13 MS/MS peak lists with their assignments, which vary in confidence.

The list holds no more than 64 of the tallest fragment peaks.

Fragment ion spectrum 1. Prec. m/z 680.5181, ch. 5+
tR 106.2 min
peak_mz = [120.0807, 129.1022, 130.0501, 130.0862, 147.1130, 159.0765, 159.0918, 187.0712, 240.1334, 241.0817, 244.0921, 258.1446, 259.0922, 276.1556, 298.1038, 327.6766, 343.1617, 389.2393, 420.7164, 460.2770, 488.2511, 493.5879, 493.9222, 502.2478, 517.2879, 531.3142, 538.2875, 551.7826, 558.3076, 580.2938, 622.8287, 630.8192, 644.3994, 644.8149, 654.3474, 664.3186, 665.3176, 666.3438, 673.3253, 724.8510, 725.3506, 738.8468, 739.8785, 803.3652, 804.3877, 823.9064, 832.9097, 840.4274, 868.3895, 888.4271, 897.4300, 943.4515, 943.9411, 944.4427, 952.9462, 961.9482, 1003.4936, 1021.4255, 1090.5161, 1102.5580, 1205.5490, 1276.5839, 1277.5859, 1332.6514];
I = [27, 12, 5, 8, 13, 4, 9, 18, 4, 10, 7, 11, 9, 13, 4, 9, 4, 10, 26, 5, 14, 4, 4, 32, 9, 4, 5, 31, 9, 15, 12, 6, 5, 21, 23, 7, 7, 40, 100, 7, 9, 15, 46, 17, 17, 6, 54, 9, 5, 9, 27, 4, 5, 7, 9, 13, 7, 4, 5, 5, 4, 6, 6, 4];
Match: [Carbamyl]-RAFVHWYVGEGMEEGEFSEAREDLAALEK
Posterior probability: 85%
Peak annotations:
147.1130 → y1 +K
276.1556 → y2 +E
389.2393 → y3 +L
460.2770 → y4 +A
531.3142 → y5 +A
644.3994 → y6 +L
558.3076 → y10++
622.8287 → y11++ +E
666.3438 → y12++ +S
739.8785 → y13++ +F
493.5879 → y13+++
832.9097 → y15++ +GE
897.4300 → y16++ +E
961.9482 → y17++ +E
517.2879 → b4
654.3474 → b5 +H
327.6766 → b5++
840.4274 → b6 +W
420.7164 → b6++
1003.4936 → b7 +Y
502.2478 → b7++
1102.5580 → b8 +V
551.7826 → b8++
580.2938 → b9++ +G
644.8149 → b10++ +E
673.3253 → b11++ +G
738.8468 → b12++ +M
803.3652 → b13++ +E
129.1022 → y1-H2O
130.0862 → y1-NH3
258.1446 → y2-H2O
823.9064 → y15-H2O++
888.4271 → y16-H2O++
952.9462 → y17-H2O++
664.3186 → b11-H2O++
159.0765 → int(GE-CO)
187.0712 → int(GE)
241.0817 → int(EE-H2O)
244.0921 → int(GEG)
259.0922 → int(EE)
343.1617 → int(VGEG)
120.0807 → Imm-F
159.0918 → Imm-W
493.9222 → y13+++ iso1

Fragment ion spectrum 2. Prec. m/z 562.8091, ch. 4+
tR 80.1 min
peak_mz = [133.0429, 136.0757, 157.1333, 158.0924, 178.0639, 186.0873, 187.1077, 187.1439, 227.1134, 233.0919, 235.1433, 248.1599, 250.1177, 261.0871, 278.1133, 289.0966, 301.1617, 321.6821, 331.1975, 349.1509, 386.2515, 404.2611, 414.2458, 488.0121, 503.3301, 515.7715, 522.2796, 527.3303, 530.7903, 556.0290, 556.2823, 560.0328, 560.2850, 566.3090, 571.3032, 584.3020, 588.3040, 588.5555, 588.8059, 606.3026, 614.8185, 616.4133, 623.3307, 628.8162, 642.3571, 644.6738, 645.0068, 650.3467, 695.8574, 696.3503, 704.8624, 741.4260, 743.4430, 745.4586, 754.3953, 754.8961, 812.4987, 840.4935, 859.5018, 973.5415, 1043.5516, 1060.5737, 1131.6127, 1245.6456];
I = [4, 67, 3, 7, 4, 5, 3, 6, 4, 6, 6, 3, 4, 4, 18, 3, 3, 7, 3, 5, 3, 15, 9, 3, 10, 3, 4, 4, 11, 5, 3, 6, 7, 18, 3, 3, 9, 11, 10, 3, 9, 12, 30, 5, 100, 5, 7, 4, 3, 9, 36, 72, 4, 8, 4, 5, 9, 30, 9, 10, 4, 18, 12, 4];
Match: [Carbamidomethyl]-SRIIDVVYNASNNELVRTK
Posterior probability: 70%
Peak annotations:
248.1599 → y2 +TK
404.2611 → y3 +R
503.3301 → y4 +V
616.4133 → y5 +L
745.4586 → y6 +E
859.5018 → y7 +N
973.5415 → y8 +N
1060.5737 → y9 +S
530.7903 → y9++
1131.6127 → y10 +A
566.3090 → y10++
1245.6456 → y11 +N
623.3307 → y11++
704.8624 → y12++ +Y
754.3953 → y13++ +V
301.1617 → b2 +[Carbamidomethyl]-SR
414.2458 → b3 +I
527.3303 → b4 +I
642.3571 → b5 +D
321.6821 → b5++
741.4260 → b6 +V
840.4935 → b7 +V
1043.5516 → y9-NH3
522.2796 → y9-NH3++
614.8185 → y11-NH3++
695.8574 → y12-H2O++
696.3503 → y12-NH3++
386.2515 → a3
812.4987 → a7
158.0924 → int(NA-CO)
186.0873 → int(NA)
250.1177 → int(YN-CO)
278.1133 → int(YN)
349.1509 → int(YNA)
136.0757 → Imm-Y
754.8961 → y13++ iso1

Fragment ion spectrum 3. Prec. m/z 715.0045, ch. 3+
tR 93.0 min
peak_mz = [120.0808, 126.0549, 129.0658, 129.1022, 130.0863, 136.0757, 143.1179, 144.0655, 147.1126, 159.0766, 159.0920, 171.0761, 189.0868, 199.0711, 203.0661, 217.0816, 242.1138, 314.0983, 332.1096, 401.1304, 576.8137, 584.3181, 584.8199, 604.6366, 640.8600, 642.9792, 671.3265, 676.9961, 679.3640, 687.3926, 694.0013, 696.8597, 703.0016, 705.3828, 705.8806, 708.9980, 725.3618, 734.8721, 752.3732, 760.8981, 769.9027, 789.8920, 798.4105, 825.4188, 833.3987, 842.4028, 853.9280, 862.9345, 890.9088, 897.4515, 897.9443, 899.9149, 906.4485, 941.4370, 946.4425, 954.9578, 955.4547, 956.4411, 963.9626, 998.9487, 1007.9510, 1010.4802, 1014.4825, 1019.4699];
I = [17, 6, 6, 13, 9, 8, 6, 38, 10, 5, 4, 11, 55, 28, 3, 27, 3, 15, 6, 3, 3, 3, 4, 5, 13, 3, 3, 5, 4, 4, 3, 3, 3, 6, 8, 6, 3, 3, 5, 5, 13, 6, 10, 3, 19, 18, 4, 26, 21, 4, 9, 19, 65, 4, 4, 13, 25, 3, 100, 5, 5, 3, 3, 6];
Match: DTDSE[Carbamidomethyl]EEIREAFRVFDK
Posterior probability: 55%
Other contenders: DTDSEE[Carbamidomethyl]EIREAFRVFDK, probability 20%
Too few site-determining ions to place the modification firmly.
Peak annotations (top candidate):
147.1126 → y1 +K
584.3181 → y9++
640.8600 → y10++ +I
705.3828 → y11++ +E
769.9027 → y12++ +E
862.9345 → y13++ +E[Carbamidomethyl]
906.4485 → y14++ +S
604.6366 → y14+++
963.9626 → y15++ +D
642.9792 → y15+++
1014.4825 → y16++ +T
217.0816 → b2 +DT
332.1096 → b3 +D
941.4370 → b15++
998.9487 → b16++ +D
129.1022 → y1-H2O
130.0863 → y1-NH3
696.8597 → y11-NH3++
760.8981 → y12-H2O++
853.9280 → y13-H2O++
897.4515 → y14-H2O++
897.9443 → y14-NH3++
954.9578 → y15-H2O++
955.4547 → y15-NH3++
199.0711 → b2-H2O
314.0983 → b3-H2O
401.1304 → b4-H2O
189.0868 → a2
708.9980 → precursor-H2O+++
203.0661 → int(DS)
120.0808 → Imm-F
584.8199 → y9++ iso1
705.8806 → y11++ iso1

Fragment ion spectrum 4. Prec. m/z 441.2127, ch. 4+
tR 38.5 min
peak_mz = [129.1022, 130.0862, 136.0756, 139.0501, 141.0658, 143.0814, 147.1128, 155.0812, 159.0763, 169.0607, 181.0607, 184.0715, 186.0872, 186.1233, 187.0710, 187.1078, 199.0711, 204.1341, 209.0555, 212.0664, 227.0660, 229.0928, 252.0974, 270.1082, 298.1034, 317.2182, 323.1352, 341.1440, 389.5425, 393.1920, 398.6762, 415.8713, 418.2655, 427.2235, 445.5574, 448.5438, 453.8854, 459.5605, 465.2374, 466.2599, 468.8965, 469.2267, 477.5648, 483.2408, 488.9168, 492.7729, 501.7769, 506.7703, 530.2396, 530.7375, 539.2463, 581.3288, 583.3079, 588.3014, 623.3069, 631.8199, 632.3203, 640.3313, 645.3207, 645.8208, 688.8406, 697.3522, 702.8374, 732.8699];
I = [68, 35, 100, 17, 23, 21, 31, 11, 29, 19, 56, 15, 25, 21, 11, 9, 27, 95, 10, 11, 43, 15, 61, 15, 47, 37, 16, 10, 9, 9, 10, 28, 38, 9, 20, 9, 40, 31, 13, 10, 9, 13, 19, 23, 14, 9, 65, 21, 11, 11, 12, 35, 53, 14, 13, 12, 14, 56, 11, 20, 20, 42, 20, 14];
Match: [Glu->pyro-Glu]-EDAANNYARGHYTIGK
Posterior probability: 70%
Peak annotations:
147.1128 → y1 +K
204.1341 → y2 +G
317.2182 → y3 +I
418.2655 → y4 +T
581.3288 → y5 +Y
466.2599 → y8++ +RGH
501.7769 → y9++ +A
583.3079 → y10++ +Y
640.3313 → y11++ +N
427.2235 → y11+++
697.3522 → y12++ +N
465.2374 → y12+++
732.8699 → y13++ +A
488.9168 → y13+++
227.0660 → b2 +[Glu->pyro-Glu]-ED
298.1034 → b3 +A
539.2463 → b15+++
129.1022 → y1-H2O
130.0862 → y1-NH3
186.1233 → y2-H2O
187.1078 → y2-NH3
492.7729 → y9-H2O++
631.8199 → y11-NH3++
688.8406 → y12-NH3++
209.0555 → b2-H2O
199.0711 → a2
270.1082 → a3
143.0814 → int(AA)
159.0763 → int(DA-CO)
186.0872 → int(AN)
187.0710 → int(DA)
229.0928 → int(NN)
136.0756 → Imm-Y
632.3203 → y11-NH3++ iso1

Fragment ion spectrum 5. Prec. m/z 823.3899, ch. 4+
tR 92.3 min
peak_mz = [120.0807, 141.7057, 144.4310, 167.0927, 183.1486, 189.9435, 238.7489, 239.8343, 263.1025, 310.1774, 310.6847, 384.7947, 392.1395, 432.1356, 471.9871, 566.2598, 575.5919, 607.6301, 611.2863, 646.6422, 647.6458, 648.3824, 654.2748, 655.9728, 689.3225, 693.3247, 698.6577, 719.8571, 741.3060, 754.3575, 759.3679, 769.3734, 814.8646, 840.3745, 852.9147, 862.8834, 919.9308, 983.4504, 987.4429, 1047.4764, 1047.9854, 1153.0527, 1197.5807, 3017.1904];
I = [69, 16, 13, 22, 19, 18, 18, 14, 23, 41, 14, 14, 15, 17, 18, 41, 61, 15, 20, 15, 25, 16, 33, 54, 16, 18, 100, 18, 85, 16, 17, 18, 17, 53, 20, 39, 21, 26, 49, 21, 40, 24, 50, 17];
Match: FDEHDGPVRGIC[Carbamidomethyl]FH[Carbamidomethyl]IQQPLFVSGGDDYK
Posterior probability: 15%
Other contenders: FDEH[Carbamidomethyl]DGPVRGIC[Carbamidomethyl]FHIQQPLFVSGGDDYK, probability 15%
Too few site-determining ions to place the modification firmly.
Peak annotations (top candidate):
310.1774 → y2 +YK
654.2748 → y6
741.3060 → y7 +S
840.3745 → y8 +V
987.4429 → y9 +F
1197.5807 → y11 +PL
263.1025 → b2 +FD
862.8834 → b14++
575.5919 → b14+++
983.4504 → b16++ +IQ
655.9728 → b16+++
1047.4764 → b17++ +Q
698.6577 → b17+++
120.0807 → Imm-F
1047.9854 → b17++ iso1

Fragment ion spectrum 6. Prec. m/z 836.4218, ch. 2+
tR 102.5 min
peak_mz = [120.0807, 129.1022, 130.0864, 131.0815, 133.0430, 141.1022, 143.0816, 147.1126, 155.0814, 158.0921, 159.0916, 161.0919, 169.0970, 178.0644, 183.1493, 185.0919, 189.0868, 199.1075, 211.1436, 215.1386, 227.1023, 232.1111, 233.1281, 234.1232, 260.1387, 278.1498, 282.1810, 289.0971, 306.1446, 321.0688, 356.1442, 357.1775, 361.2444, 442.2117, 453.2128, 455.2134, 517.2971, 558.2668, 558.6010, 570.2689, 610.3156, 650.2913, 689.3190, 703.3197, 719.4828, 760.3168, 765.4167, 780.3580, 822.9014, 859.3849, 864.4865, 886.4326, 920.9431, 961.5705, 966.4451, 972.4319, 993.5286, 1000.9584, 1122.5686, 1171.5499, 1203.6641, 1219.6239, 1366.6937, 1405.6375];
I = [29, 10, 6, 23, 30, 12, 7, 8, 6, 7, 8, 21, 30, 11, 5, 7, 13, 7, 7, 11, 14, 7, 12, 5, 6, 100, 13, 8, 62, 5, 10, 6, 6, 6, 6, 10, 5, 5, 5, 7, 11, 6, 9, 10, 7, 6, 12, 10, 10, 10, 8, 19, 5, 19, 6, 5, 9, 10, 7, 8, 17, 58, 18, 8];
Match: [Carbamidomethyl]-TFFPEEVSSMVLTK
Posterior probability: 50%
Peak annotations:
147.1126 → y1 +K
361.2444 → y3 +LT
765.4167 → y7
864.4865 → y8 +V
993.5286 → y9 +E
1122.5686 → y10 +E
1219.6239 → y11 +P
610.3156 → y11++
1366.6937 → y12 +F
306.1446 → b2 +[Carbamidomethyl]-TF
453.2128 → b3 +F
129.1022 → y1-H2O
130.0864 → y1-NH3
131.0815 → a1
278.1498 → a2
199.1075 → int(PE-CO)
215.1386 → int(LT)
227.1023 → int(PE)
356.1442 → int(PEE)
455.2134 → int(PEEV)
120.0807 → Imm-F

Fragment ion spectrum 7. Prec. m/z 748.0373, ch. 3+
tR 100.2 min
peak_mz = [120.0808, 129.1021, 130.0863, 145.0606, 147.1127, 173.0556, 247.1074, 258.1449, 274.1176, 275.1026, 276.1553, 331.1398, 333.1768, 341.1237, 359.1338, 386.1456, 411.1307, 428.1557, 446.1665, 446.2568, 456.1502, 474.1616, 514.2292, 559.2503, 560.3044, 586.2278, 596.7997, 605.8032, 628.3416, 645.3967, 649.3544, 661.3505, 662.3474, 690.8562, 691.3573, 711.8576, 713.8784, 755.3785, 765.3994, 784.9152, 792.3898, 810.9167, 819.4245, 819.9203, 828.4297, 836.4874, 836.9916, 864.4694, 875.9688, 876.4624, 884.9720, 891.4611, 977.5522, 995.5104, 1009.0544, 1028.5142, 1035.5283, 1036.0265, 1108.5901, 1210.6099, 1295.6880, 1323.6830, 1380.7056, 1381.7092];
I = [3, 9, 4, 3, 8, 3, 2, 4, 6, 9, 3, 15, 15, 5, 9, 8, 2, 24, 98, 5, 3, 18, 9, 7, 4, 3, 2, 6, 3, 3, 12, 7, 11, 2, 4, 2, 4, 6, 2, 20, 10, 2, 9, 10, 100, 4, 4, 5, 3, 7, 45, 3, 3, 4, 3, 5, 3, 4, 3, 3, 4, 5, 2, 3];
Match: DGN[Ammonia-loss]GFISAAELRHVMTNLGEK
Posterior probability: 70%
Peak annotations:
147.1127 → y1 +K
276.1553 → y2 +E
333.1768 → y3 +G
446.2568 → y4 +L
560.3044 → y5 +N
661.3505 → y6 +T
792.3898 → y7 +M
891.4611 → y8 +V
1028.5142 → y9 +H
649.3544 → y11++ +LR
713.8784 → y12++ +E
784.9152 → y14++ +AA
828.4297 → y15++ +S
884.9720 → y16++ +I
1035.5283 → y19++ +N[Ammonia-loss]GF
173.0556 → b2 +DG
474.1616 → b5 +N[Ammonia-loss]GF
129.1021 → y1-H2O
130.0863 → y1-NH3
258.1449 → y2-H2O
819.4245 → y15-H2O++
819.9203 → y15-NH3++
875.9688 → y16-H2O++
876.4624 → y16-NH3++
456.1502 → b5-H2O
145.0606 → a2
446.1665 → a5
359.1338 → int(GN[Ammonia-loss]GF)
120.0808 → Imm-F
1036.0265 → y19++ iso1

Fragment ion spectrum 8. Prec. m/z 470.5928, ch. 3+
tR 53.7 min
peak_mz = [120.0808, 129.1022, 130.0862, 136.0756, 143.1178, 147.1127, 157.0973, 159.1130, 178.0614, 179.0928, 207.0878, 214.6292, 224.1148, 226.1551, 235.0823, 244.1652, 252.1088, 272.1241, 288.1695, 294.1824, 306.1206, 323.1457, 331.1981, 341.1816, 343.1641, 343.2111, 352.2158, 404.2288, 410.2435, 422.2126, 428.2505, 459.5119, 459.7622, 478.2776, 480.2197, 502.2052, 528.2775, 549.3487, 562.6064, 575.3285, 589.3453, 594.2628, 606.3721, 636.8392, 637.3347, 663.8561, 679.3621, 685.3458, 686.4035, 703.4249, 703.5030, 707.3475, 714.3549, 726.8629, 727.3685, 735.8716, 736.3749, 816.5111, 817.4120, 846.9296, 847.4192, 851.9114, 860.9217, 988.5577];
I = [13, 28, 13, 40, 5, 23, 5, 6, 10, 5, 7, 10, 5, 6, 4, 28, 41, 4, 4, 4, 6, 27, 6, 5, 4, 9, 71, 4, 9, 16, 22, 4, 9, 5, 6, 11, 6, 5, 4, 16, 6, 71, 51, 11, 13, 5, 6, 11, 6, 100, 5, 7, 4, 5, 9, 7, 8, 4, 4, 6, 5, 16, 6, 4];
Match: [Carbamidomethyl]-GHAVGDIPGVRFK
Posterior probability: 55%
Other contenders: GH[Carbamidomethyl]AVGDIPGVRFK, probability 20%
Too few site-determining ions to place the modification firmly.
Peak annotations (top candidate):
147.1127 → y1 +K
294.1824 → y2 +F
549.3487 → y4 +VR
606.3721 → y5 +G
703.4249 → y6 +P
352.2158 → y6++
816.5111 → y7 +I
988.5577 → y9 +GD
252.1088 → b2 +[Carbamidomethyl]-GH
323.1457 → b3 +A
422.2126 → b4 +V
594.2628 → b6 +GD
707.3475 → b7 +I
129.1022 → y1-H2O
130.0862 → y1-NH3
589.3453 → y5-NH3
686.4035 → y6-NH3
224.1148 → a2
157.0973 → int(VG)
272.1241 → int(VGD)
343.1641 → int(AVGD)
120.0808 → Imm-F

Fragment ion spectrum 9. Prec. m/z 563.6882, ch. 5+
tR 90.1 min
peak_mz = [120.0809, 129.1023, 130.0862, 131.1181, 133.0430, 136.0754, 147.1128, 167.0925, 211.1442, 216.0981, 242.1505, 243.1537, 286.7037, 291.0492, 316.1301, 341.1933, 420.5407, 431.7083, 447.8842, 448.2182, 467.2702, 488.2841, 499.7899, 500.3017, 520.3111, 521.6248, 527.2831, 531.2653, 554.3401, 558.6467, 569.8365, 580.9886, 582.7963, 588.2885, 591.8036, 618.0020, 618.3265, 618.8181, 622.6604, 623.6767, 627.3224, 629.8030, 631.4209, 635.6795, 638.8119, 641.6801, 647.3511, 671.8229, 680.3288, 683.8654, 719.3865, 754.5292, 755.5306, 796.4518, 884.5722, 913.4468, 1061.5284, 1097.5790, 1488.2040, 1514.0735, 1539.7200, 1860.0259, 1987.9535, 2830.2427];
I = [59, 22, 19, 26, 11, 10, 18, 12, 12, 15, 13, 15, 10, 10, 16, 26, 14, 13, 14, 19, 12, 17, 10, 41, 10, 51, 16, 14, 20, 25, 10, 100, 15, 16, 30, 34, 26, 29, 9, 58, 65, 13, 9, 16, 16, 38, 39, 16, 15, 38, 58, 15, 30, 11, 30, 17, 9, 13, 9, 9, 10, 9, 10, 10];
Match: VQRAVC[Carbamidomethyl]M[Oxidation]LSNTTAIAEAWARLDH[Carbamidomethyl]K
Posterior probability: 75%
Peak annotations:
147.1128 → y1 +K
341.1933 → y2 +H[Carbamidomethyl]
527.2831 → y8++
591.8036 → y9++ +E
627.3224 → y10++ +A
683.8654 → y11++ +I
719.3865 → y12++ +A
554.3401 → b5
1061.5284 → b9
531.2653 → b9++
588.2885 → b10++ +N
638.8119 → b11++ +T
129.1023 → y1-H2O
130.0862 → y1-NH3
582.7963 → y9-H2O++
629.8030 → b11-H2O++
680.3288 → b12-H2O++
133.0430 → Imm-C(cam)

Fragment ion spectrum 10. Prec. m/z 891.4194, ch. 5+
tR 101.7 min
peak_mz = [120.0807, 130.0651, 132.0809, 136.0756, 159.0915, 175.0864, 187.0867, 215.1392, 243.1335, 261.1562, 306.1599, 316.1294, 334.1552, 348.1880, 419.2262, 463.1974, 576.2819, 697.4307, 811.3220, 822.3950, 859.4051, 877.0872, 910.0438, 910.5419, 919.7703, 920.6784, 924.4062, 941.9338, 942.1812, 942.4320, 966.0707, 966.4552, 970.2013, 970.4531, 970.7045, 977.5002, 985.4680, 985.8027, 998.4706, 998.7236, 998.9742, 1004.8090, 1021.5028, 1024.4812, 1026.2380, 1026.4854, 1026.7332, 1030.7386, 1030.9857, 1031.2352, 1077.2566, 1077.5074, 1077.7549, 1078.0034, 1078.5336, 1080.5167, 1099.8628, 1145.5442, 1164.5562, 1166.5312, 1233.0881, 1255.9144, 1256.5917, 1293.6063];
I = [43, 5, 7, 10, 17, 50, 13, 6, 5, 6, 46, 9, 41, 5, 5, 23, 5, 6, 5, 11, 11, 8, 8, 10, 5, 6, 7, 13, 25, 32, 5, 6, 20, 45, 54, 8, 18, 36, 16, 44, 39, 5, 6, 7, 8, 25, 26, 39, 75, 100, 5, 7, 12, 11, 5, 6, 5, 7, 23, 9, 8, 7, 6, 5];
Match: FWEIISDEH[Carbamidomethyl]GIDPTGAYHGDSDLQLERINVYYNEASGGK
Posterior probability: 20%
Other contenders: FWEIISDE[Carbamidomethyl]HGIDPTGAYHGDSDLQLERINVYYNEASGGK, probability 5%; FWEIISDEHGIDPTGAYH[Carbamidomethyl]GDSDLQLERINVYYNEASGGK, probability 5%
Too few site-determining ions to place the modification firmly.
Peak annotations (top candidate):
261.1562 → y3 +GGK
348.1880 → y4 +S
419.2262 → y5 +A
977.5002 → y17++
1078.5336 → y19++ +SD
1164.5562 → y21++ +GD
1233.0881 → y22++ +H
822.3950 → y22+++
985.4680 → y27+++
1080.5167 → y30+++ +GID
334.1552 → b2 +FW
463.1974 → b3 +E
576.2819 → b4 +I
306.1599 → a2
120.0807 → Imm-F
136.0756 → Imm-Y
159.0915 → Imm-W
985.8027 → y27+++ iso1

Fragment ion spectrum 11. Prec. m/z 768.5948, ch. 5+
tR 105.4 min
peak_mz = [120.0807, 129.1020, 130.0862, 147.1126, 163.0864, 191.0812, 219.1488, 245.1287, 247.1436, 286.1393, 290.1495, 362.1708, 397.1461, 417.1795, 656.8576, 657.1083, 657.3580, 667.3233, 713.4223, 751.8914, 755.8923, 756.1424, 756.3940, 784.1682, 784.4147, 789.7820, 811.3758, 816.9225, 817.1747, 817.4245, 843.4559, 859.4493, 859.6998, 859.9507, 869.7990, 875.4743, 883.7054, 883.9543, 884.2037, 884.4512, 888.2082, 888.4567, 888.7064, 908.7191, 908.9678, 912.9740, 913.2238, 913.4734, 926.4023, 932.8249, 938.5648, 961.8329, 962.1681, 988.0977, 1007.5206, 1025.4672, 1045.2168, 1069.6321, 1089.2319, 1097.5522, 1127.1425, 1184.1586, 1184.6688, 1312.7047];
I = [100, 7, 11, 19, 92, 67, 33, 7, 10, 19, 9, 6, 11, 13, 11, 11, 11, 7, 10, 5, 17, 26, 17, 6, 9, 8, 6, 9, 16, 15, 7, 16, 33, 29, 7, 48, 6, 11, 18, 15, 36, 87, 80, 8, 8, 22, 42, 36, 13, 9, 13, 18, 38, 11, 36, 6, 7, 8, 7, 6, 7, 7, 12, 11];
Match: not identified

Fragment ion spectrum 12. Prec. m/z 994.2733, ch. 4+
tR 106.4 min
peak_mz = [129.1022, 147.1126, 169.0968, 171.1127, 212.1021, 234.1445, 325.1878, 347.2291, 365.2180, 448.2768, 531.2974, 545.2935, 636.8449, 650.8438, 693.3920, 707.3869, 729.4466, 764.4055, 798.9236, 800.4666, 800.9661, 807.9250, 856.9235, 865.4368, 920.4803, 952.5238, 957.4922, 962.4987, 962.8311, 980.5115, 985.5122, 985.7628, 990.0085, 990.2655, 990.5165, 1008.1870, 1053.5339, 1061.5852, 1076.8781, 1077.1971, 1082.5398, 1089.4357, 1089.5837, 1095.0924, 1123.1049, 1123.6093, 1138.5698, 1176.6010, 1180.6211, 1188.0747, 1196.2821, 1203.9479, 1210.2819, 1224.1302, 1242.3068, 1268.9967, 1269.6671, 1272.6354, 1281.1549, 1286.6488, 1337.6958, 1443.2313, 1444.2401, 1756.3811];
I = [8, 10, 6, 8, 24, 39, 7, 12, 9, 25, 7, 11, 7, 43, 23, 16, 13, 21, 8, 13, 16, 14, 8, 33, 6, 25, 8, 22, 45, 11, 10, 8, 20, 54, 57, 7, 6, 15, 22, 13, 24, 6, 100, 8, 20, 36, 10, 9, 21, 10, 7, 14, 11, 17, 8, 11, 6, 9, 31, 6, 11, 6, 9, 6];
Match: VAFTTRIYHPNINSN[Deamidated]GSIC[Carbamidomethyl]LDILRSQWSPALTISK
Posterior probability: 90%
Peak annotations:
147.1126 → y1 +K
234.1445 → y2 +S
347.2291 → y3 +I
448.2768 → y4 +T
729.4466 → y7 +PAL
800.4666 → y14++
1123.1049 → y20++
1180.6211 → y21++ +N[Deamidated]
1224.1302 → y22++ +S
1281.1549 → y23++ +N
1337.6958 → y24++ +I
962.4987 → y26+++ +PN
1008.1870 → y27+++ +H
171.1127 → b2 +VA
952.5238 → b8
1089.5837 → b9 +H
545.2935 → b9++
650.8438 → b11++ +PN
707.3869 → b12++ +I
764.4055 → b13++ +N
807.9250 → b14++ +S
865.4368 → b15++ +N[Deamidated]
1188.0747 → b21++
1053.5339 → b27+++
1082.5398 → b28+++ +S
1138.5698 → b30+++ +PA
129.1022 → y1-H2O
1272.6354 → y23-NH3++
798.9236 → b14-H2O++
856.9235 → b15-NH3++
1061.5852 → a9
990.0085 → precursor-NH3++++
169.0968 → int(PA)
212.1021 → int(PN)
325.1878 → int(PNI)
800.9661 → y14++ iso1
962.8311 → y26+++ iso1
990.2655 → precursor-NH3++++ iso1
990.5165 → precursor-NH3++++ iso2
1123.6093 → y20++ iso1

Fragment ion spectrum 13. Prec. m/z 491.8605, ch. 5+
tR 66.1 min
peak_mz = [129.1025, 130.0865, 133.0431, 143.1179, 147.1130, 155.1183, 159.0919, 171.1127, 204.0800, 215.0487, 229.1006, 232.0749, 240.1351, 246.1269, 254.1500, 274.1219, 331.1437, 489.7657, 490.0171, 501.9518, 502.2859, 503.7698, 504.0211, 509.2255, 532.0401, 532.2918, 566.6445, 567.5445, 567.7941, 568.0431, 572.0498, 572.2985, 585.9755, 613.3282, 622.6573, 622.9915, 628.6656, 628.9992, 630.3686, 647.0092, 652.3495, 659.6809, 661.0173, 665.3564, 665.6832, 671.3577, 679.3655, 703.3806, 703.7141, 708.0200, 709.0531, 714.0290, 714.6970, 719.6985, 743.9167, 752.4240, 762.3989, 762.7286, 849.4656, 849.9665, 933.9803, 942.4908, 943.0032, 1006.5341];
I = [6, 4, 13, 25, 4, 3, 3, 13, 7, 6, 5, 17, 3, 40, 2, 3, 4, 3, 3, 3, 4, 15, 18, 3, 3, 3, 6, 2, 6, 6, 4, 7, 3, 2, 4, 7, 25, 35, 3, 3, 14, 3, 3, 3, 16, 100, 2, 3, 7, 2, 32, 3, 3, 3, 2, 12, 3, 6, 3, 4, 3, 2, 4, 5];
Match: VAC[Carbamidomethyl]IGAWH[Carbamidomethyl]PSRVSFTVARAGQK
Posterior probability: 40%
Peak annotations:
147.1130 → y1 +K
630.3686 → y6
752.4240 → y14++
501.9518 → y14+++
849.4656 → y15++ +H[Carbamidomethyl]
566.6445 → y15+++
628.6656 → y16+++ +W
652.3495 → y17+++ +A
1006.5341 → y18++ +G
671.3577 → y18+++
709.0531 → y19+++ +I
762.3989 → y20+++ +C[Carbamidomethyl]
171.1127 → b2 +VA
331.1437 → b3 +C[Carbamidomethyl]
129.1025 → y1-H2O
130.0865 → y1-NH3
743.9167 → y14-NH3++
143.1179 → a2
204.0800 → int(AC[Carbamidomethyl]-CO)
232.0749 → int(AC[Carbamidomethyl])
246.1269 → int(C[Carbamidomethyl]I-CO)
274.1219 → int(C[Carbamidomethyl]I)
509.2255 → int(GAWH[Carbamidomethyl])
133.0431 → Imm-C(cam)
159.0919 → Imm-W
502.2859 → y14+++ iso1
628.9992 → y16+++ iso1
762.7286 → y20+++ iso1
849.9665 → y15++ iso1

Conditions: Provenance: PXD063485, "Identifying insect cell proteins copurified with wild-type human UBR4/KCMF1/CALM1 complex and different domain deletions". In terms of species, the sample is from Trichoplusia ni. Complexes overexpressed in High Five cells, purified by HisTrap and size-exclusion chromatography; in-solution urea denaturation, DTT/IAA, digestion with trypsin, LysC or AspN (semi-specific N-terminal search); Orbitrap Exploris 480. Sample conditions: strain: High Five cells; material: purified recombinant human UBR4/KCMF1/CALM1 complex with copurified insect proteins; extract: HisTrap affinity and size-exclusion purification. Enzymatic digestion was performed using trypsin. Instrument used: Orbitrap Exploris 480. Fragmentation used: HCD.